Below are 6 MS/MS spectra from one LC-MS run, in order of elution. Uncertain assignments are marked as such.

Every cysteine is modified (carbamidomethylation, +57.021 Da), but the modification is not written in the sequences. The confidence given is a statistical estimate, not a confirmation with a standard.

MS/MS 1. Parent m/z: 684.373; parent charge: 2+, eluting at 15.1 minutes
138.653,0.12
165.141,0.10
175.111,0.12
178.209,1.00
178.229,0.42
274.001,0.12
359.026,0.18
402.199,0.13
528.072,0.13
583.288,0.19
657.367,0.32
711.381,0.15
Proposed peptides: {"KTESHKPGK(+114.04)NK": "50%", "KTESHKPGKNK(+114.04)": "10%", "other": "40%"}
Positional isomers that this scan does not fully resolve.
Peak assignments for the leading candidate: 657.367 -> y(5), 583.288 -> b(5), 711.381 -> b(6) +K

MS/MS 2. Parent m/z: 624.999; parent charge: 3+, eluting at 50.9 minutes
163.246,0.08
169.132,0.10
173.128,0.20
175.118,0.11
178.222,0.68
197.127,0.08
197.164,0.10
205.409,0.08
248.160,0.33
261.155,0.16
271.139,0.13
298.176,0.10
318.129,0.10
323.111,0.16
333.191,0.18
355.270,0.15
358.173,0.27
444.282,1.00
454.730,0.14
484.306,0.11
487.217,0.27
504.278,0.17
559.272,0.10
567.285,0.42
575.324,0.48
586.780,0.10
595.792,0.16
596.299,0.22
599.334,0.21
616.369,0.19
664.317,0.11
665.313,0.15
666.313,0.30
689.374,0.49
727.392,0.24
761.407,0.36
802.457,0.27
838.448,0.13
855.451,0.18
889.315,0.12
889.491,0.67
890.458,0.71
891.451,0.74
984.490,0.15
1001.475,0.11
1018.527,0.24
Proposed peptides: {"KIIEDQQESLNK(+114.04)WK": "95%"}
Peak assignments: 333.191 -> y(2) +WK, 575.324 -> y(3) +K(+114.04), 689.374 -> y(4) +N, 802.457 -> y(5) +L, 889.491 -> y(6) +S, 1018.527 -> y(7) +E, 355.270 -> b(3) +KII, 484.306 -> b(4) +E, 599.334 -> b(5) +D, 727.392 -> b(6) +Q, 855.451 -> b(7) +Q, 984.490 -> b(8) +E, 169.132 -> b(3)-H2O++

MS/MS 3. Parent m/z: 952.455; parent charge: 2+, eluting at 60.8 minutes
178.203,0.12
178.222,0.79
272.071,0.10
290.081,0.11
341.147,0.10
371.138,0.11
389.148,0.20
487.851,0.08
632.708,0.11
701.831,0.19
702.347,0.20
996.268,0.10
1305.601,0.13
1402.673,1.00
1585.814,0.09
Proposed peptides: {"ECVLPGGETAGDMGK(+114.04)LR": "90%"}
Peak assignments: 1305.601 -> y(12), 1402.673 -> y(13) +P, 701.831 -> y(13)++, 290.081 -> b(2) +EC, 389.148 -> b(3) +V, 272.071 -> b(2)-H2O, 371.138 -> b(3)-H2O, 341.147 -> PGGE internal

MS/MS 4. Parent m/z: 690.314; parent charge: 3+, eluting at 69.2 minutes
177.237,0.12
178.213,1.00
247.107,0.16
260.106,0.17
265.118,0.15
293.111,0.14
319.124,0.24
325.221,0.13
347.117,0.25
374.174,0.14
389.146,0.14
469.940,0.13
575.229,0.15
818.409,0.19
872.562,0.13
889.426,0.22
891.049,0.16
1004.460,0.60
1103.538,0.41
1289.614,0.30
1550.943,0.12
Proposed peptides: {"EYVDICWVDAEEK(+114.04)GNK": "85%", "EYVDICWVDAEEKGNK(+114.04)": "5%"}
Positional isomers that this scan does not fully resolve.
Peak assignments for the leading candidate: 818.409 -> y(6), 889.426 -> y(7) +A, 1004.460 -> y(8) +D, 1103.538 -> y(9) +V, 1289.614 -> y(10) +W, 293.111 -> b(2) +EY, 374.174 -> b(3)-H2O, 265.118 -> a(2), 319.124 -> CW-CO internal, 347.117 -> CW internal, 389.146 -> DIC internal, 575.229 -> DICW internal

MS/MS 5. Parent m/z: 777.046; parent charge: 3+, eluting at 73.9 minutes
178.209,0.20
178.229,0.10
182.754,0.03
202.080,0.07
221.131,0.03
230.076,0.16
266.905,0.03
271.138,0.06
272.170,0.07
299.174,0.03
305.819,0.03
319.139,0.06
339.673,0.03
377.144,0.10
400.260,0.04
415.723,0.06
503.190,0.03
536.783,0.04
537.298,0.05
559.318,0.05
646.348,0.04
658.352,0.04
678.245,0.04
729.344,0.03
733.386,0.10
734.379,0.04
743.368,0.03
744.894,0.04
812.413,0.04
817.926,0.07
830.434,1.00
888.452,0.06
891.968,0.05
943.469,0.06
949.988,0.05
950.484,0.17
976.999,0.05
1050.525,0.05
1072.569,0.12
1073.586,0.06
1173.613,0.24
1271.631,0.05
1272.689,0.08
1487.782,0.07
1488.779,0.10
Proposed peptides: {"NDFGNFFGSAVTK(+114.04)PSSSVTPR": "99%"}
Peak assignments: 272.170 -> y(2) +PR, 559.318 -> y(5) +SVT, 646.348 -> y(6) +S, 733.386 -> y(7) +S, 830.434 -> y(8) +P, 415.723 -> y(8)++, 1072.569 -> y(9) +K(+114.04), 536.783 -> y(9)++, 1173.613 -> y(10) +T, 1272.689 -> y(11) +V, 1487.782 -> y(14) +GSA, 817.926 -> y(15)++ +F, 976.999 -> y(18)++ +GNF, 1050.525 -> y(19)++ +F, 230.076 -> b(2) +ND, 377.144 -> b(3) +F, 812.413 -> y(8)-H2O, 678.245 -> b(6)-NH3, 202.080 -> a(2), 319.139 -> FGN internal, 1488.779 -> y(14) isotope

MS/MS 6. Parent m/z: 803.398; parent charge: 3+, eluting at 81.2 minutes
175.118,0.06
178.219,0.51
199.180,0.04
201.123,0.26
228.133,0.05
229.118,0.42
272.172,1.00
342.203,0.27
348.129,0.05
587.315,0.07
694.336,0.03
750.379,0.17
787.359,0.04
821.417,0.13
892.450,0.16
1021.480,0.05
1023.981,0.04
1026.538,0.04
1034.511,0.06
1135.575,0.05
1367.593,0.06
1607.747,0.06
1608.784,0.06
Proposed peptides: {"DLLLNTMSQEEK(+114.04)AAYLSDPR": "90%"}
Peak assignments: 175.118 -> y(1) +R, 272.172 -> y(2) +P, 587.315 -> y(5) +LSD, 750.379 -> y(6) +Y, 821.417 -> y(7) +A, 892.450 -> y(8) +A, 229.118 -> b(2) +DL, 342.203 -> b(3) +L, 201.123 -> a(2), 228.133 -> LN internal

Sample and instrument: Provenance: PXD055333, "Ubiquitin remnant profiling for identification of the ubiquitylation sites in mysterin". Organism: Homo sapiens. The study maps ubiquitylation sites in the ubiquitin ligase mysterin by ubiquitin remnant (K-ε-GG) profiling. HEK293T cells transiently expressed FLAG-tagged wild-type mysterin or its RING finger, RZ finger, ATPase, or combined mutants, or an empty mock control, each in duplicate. Sample conditions: strain: HEK293T; material: cells; genotype: mysterin RING finger and ATPase mutant (H4014N/K2426A/K2775A) overexpression; extract: K-ε-GG ubiquitin remnant peptide enrichment. The peptides come from proteins digested with trypsin. The instrument in this experiment was Orbitrap Fusion Lumos; ions were fragmented by HCD.